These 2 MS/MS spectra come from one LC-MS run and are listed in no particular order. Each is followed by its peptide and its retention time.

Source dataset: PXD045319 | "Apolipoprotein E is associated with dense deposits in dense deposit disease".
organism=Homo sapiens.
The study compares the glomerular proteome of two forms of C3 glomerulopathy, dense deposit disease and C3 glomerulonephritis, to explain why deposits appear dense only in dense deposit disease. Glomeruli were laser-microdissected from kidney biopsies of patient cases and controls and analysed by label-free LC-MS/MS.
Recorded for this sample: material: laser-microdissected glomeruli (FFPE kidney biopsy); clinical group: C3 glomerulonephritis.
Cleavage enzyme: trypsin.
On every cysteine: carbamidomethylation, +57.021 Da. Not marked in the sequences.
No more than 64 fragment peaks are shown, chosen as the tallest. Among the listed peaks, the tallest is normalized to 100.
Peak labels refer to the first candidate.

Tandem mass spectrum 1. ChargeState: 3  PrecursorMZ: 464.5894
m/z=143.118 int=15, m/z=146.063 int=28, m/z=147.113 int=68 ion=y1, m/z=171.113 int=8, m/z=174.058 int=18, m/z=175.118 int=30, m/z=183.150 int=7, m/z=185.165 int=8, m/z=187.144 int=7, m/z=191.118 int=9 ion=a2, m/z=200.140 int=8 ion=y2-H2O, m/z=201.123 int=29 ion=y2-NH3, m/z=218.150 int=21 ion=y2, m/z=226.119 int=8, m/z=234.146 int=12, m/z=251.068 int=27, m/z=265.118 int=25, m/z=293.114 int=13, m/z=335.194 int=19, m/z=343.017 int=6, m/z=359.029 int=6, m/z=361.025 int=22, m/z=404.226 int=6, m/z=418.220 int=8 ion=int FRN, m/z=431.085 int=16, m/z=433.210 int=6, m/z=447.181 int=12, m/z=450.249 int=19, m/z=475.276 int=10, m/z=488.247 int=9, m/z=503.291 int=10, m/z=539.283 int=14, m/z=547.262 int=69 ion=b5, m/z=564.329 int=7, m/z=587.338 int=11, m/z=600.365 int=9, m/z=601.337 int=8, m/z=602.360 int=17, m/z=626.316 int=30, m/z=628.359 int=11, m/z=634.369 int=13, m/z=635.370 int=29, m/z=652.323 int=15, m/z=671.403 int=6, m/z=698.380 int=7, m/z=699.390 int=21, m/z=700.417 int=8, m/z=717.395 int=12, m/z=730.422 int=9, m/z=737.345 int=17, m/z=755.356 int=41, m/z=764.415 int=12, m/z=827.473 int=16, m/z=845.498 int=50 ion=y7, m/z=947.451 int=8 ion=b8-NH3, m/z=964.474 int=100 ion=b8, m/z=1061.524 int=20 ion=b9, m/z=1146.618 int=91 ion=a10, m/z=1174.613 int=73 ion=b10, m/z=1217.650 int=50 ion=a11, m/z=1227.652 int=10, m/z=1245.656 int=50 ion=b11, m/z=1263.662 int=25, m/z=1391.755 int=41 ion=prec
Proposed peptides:
- FAGRN(deam)FRNPLAK - 95%
tR = 36.2 min

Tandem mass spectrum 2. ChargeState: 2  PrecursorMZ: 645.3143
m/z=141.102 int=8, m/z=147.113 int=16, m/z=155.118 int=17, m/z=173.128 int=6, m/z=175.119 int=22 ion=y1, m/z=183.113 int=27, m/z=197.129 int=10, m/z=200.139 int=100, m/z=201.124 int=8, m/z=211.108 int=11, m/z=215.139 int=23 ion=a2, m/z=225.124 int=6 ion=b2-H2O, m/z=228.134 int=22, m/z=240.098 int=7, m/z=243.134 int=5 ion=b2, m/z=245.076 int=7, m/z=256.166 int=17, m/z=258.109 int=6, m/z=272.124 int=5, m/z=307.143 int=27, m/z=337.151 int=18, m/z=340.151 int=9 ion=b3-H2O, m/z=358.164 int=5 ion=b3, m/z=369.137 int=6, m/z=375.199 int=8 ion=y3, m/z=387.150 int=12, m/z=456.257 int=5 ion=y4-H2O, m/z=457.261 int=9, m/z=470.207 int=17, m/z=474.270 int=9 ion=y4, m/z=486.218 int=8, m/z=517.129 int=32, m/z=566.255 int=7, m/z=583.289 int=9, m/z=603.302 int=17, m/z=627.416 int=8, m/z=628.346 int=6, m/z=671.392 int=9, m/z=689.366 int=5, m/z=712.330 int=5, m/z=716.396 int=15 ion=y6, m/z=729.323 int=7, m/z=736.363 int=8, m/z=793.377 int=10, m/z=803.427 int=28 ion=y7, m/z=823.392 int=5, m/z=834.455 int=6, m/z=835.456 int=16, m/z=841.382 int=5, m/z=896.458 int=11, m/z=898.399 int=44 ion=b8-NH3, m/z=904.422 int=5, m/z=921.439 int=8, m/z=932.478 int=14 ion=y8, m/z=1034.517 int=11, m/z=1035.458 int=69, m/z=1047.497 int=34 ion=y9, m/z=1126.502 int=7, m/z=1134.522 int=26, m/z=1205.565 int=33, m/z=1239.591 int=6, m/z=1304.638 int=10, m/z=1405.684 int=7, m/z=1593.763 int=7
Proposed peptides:
- ELDESLQ(deam)VAER - 99%
tR = 38.9 min